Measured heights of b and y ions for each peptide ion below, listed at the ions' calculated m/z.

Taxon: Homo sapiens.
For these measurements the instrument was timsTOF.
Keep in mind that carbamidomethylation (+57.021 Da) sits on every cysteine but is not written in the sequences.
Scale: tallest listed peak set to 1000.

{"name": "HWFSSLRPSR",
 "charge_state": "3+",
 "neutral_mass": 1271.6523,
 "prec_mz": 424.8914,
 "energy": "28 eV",
 "ms2": [[262.151, 615, "y2"], [323.143, 1000, "b5++"], [359.204, 673, "y3"], [471.214, 414, "b3"], [475.264, 808, "y8++"], [515.305, 596, "y4"], [568.304, 721, "y9++"], [645.278, 539, "b5"], [802.453, 548, "y7"], [949.521, 490, "y8"]]}

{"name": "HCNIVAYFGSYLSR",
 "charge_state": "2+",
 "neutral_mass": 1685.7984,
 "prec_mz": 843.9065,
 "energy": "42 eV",
 "ms2": [[298.097, 594, "b2"], [412.140, 644, "b3"], [525.224, 446, "b4"], [538.298, 871, "y4"], [624.292, 683, "b5"], [695.329, 406, "b6"], [992.484, 584, "y8"], [1063.521, 485, "y9"], [1162.589, 664, "y10"], [1389.716, 1000, "y12"]]}

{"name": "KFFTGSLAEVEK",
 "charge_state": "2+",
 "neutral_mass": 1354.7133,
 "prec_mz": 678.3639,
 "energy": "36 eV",
 "ms2": [[423.239, 570, "b3"], [524.287, 442, "b4"], [575.304, 744, "y5"], [688.388, 802, "y6"], [781.424, 256, "b7"], [933.489, 465, "y9"], [981.504, 488, "b9"], [1080.557, 1000, "y10"], [1080.572, 430, "b10"], [1209.615, 151, "b11"], [1227.626, 779, "y11"]]}

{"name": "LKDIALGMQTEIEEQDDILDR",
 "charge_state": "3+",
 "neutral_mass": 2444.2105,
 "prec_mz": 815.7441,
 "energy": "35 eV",
 "ms2": [[356.224, 94, "b7++"], [403.230, 1000, "y3"], [437.717, 641, "y7++"], [485.773, 750, "b9++"], [502.238, 812, "y8++"], [516.314, 414, "y4"], [536.297, 945, "b10++"], [541.334, 398, "b5"], [566.759, 711, "y9++"], [600.818, 617, "b11++"], [631.341, 570, "y5"], [654.419, 562, "b6"], [657.360, 562, "b12++"], [687.823, 867, "y11++"], [721.882, 188, "b13++"], [746.368, 539, "y6"], [786.403, 656, "b14++"], [842.480, 594, "b8"], [850.432, 469, "b15++"], [874.427, 258, "y7"], [965.459, 422, "b17++"], [988.467, 578, "y17++"], [1003.469, 188, "y8"], [1022.001, 453, "b18++"], [1132.512, 320, "y9"], [1313.713, 523, "b12"]]}

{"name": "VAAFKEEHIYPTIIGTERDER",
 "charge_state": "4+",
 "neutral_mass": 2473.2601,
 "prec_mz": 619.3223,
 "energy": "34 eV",
 "ms2": [[304.162, 268, "y2"], [456.732, 447, "b8++"], [513.274, 947, "b9++"], [544.788, 411, "y9++"], [575.290, 205, "y4"], [595.312, 321, "y10++"], [643.332, 1000, "b11++"], [643.839, 610, "y11++"], [725.370, 521, "y12++"], [775.398, 342, "b7"], [781.912, 63, "y13++"], [805.380, 721, "y6"], [850.442, 400, "y14++"], [862.401, 237, "y7"], [912.457, 263, "b8"], [914.963, 363, "y15++"], [979.484, 526, "y16++"], [1043.532, 232, "y17++"], [1088.569, 237, "y9"]]}

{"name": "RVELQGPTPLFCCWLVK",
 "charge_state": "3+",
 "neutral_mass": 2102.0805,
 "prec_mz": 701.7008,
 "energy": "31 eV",
 "ms2": [[441.246, 388, "b8++"], [498.303, 388, "b4"], [506.741, 710, "y7++"], [611.809, 1000, "y9++"], [626.362, 605, "b5"], [683.383, 599, "b6"], [705.375, 184, "y5"], [739.370, 388, "y12++"], [865.406, 322, "y6"], [881.484, 322, "b8"], [1012.474, 625, "y7"], [1091.621, 750, "b10"], [1125.558, 368, "y8"], [1222.611, 276, "y9"]]}

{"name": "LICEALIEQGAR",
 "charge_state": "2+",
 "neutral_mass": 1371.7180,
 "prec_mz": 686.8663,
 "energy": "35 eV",
 "ms2": [[387.206, 680, "b3"], [516.249, 474, "b4"], [560.279, 299, "y5"], [587.286, 752, "b5"], [673.363, 722, "y6"], [700.370, 340, "b6"], [786.447, 309, "y7"], [813.454, 247, "b7"], [857.484, 969, "y8"], [986.527, 474, "y9"], [1146.557, 1000, "y10"]]}

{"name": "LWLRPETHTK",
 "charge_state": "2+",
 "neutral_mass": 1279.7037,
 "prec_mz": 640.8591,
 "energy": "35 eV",
 "ms2": [[248.160, 457, "y2"], [300.171, 837, "b2"], [385.219, 442, "y3"], [569.356, 403, "b4"], [712.362, 496, "y6"], [795.451, 791, "b6"], [868.464, 326, "y7"], [896.499, 171, "b7"], [981.548, 85, "y8"], [1033.558, 1000, "b8"]]}

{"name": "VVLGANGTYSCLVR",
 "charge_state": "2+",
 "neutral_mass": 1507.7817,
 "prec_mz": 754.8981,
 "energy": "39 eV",
 "ms2": [[274.187, 736, "y2"], [312.228, 472, "b3"], [369.250, 327, "b4"], [440.287, 264, "b5"], [547.302, 352, "y4"], [634.334, 302, "y5"], [797.397, 1000, "y6"], [898.445, 453, "y7"], [955.467, 314, "y8"], [1197.568, 151, "y11"]]}

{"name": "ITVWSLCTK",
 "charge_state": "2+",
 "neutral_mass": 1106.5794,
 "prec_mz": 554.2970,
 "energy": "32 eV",
 "ms2": [[408.191, 702, "y3"], [608.307, 277, "y5"], [700.403, 1000, "b6"], [794.387, 766, "y6"], [893.455, 106, "y7"], [961.481, 734, "b8"], [994.503, 468, "y8"]]}

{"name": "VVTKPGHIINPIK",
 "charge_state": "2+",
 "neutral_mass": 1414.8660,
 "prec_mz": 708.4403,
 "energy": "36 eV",
 "ms2": [[357.250, 967, "y3"], [428.287, 508, "b4"], [471.293, 325, "y4"], [525.340, 442, "b5"], [584.377, 350, "y5"], [697.461, 717, "y6"], [719.420, 575, "b7"], [832.504, 458, "b8"], [891.541, 1000, "y8"], [945.588, 433, "b9"], [988.594, 725, "y9"], [1059.631, 275, "b10"], [1217.736, 658, "y11"], [1269.768, 225, "b12"]]}

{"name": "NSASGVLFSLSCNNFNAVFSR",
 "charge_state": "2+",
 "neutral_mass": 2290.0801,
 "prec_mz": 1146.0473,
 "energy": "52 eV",
 "ms2": [[409.219, 286, "y3"], [516.241, 626, "b6"], [579.325, 681, "y5"], [693.368, 648, "y6"], [776.394, 1000, "b8"], [840.436, 505, "y7"], [1315.585, 286, "y11"], [1515.701, 517, "y13"]]}

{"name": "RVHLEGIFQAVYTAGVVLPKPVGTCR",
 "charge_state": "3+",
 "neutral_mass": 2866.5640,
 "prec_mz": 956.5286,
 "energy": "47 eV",
 "ms2": [[476.772, 471, "b8++"], [493.219, 271, "y4"], [506.320, 135, "b4"], [514.289, 536, "y9++"], [540.801, 800, "b9++"], [576.320, 562, "b10++"], [592.287, 490, "y5"], [625.854, 503, "b11++"], [641.869, 361, "y12++"], [677.387, 587, "y13++"], [689.340, 148, "y6"], [692.384, 387, "b6"], [707.385, 723, "b12++"], [727.911, 413, "y14++"], [757.909, 490, "b13++"], [793.428, 1000, "b14++"], [805.468, 290, "b7"], [817.435, 323, "y7"], [821.939, 548, "b15++"], [871.473, 426, "b16++"], [914.488, 219, "y8"], [921.007, 277, "b17++"], [952.536, 387, "b8"], [1027.572, 510, "y9"], [1126.640, 335, "y10"], [1138.649, 458, "b21++"], [1282.730, 419, "y12"], [1413.764, 342, "b12"], [1454.815, 374, "y14"]]}

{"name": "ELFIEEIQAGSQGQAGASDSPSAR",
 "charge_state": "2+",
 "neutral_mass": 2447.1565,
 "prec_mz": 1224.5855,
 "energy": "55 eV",
 "ms2": [[632.329, 458, "b5"], [847.390, 325, "y9"], [1002.514, 518, "b8"], [1073.551, 458, "b9"], [1103.508, 843, "y12"], [1217.605, 1000, "b11"], [1574.715, 506, "y17"]]}